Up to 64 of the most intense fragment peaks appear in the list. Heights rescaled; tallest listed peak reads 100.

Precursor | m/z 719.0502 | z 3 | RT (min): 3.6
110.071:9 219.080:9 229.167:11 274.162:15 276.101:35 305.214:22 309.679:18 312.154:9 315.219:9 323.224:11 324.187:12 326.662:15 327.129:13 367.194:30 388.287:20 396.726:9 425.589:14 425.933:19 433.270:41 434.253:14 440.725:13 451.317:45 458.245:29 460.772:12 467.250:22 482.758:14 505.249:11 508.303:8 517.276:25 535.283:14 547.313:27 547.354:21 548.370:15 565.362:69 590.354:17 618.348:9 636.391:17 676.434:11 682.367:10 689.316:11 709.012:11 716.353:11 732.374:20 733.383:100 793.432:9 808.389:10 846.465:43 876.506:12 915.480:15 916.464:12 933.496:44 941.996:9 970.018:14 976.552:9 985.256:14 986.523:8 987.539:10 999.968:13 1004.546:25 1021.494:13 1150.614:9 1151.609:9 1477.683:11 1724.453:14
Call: [TMTpro]-QNADISAM[Oxidation]QDT[Dehydrated]INK[TMTpro]
Conf.: uncertain
Other contenders: [TMTpro]-QNADISAM[Oxidation]QD[Dehydrated]TINK[TMTpro] (outside chance)
The doubt is over which residue is modified.
From protein: Neurofilament light polypeptide (NEFL, P07196)
Marked peaks (best match): b4 733.383, y2 565.362, y1 451.317, b6 933.496, b5 846.465, b1 433.270, int(M[Oxidation]Q) 276.101, b2 547.313, b7 1004.546, tag ion 305.214, y2-18 547.354, a3 590.354, b6-18 915.480, int(QDT[Dehydrated]) 327.129, b6-17 916.464, y5 876.506, b11 1477.683, b4-17 716.353, y6-17 987.539, y7 1151.609, b3 618.348, int(DT[Dehydrated]I) 312.154, int(AM[Oxidation]) 219.080, b7-18 986.523

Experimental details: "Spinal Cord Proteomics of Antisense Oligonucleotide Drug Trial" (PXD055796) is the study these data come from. Species: Homo sapiens. Recorded for this sample: run type: fraction series; material: spinal cord tissue; extract: high-pH reversed-phase peptide fraction; fraction: 62. Proteins were cut into peptides with trypsin. Data were collected with HCD fragmentation on Orbitrap Astral.